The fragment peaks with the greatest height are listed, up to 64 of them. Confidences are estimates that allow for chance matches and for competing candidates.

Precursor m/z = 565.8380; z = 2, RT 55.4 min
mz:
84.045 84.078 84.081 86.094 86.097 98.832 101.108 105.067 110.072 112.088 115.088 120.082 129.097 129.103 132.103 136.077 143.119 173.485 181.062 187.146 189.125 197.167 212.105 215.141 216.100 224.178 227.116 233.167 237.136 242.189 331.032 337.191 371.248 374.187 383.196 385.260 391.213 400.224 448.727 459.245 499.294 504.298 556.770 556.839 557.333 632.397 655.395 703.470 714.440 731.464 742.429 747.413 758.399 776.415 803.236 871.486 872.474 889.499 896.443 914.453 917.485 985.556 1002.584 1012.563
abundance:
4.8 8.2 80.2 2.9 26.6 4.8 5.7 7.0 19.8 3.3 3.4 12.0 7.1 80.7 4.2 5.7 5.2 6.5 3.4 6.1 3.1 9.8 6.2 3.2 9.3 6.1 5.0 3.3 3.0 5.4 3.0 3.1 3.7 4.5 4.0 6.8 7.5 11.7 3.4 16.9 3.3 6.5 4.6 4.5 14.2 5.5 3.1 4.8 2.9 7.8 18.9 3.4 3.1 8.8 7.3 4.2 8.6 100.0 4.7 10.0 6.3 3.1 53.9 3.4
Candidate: KLFSRVPNGL
Estimated confidence: 0.99
Modified residues: none
Formula: C52H87N15O13
Error: +0.6 ppm
Share of listed intensity explained: 59%
Bond coverage: 8 of 9
Protein match: Cullin-3 (CUL3, Q13618)
Precursor neutral mass: 1129.661 Da
Annotation: 889.499 -> y8, 84.081 -> immonium K-NH3, 1002.584 -> y9, 86.097 -> immonium L/I, 742.429 -> y7, 557.333 -> precursor-NH3++, 120.082 -> immonium F, 400.224 -> y4, 872.474 -> y8-NH3, 731.464 -> b6, 391.213 -> FSR internal, 504.298 -> LFSR internal, 212.105 -> PN internal, 224.178 -> b2-H2O, 101.108 -> a1, 632.397 -> b5, 242.189 -> b2, 703.470 -> a6, 556.839 -> precursor-H2O++, 132.103 -> y1, 871.486 -> y8-H2O, 383.196 -> y4-NH3, 371.248 -> b3-H2O, 499.294 -> y5, 112.088 -> immonium R-NH3, 189.125 -> y2, 985.556 -> y9-NH3, 655.395 -> y6, 714.440 -> b6-NH3

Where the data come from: Material from Homo sapiens was analysed. The sample: run type: fraction series; strain: SK-N-MC expressing HLA-A*02:01; material: cells; health: Ewing sarcoma; treatment: interferon gamma; dose: 100 IU/mL; time: 24 h; extract: HLA class I peptides (bb7.2 immunoprecipitation); fraction: 1. Which protease was used? None; the peptides were measured undigested. Data were collected with HCD fragmentation on Orbitrap Fusion.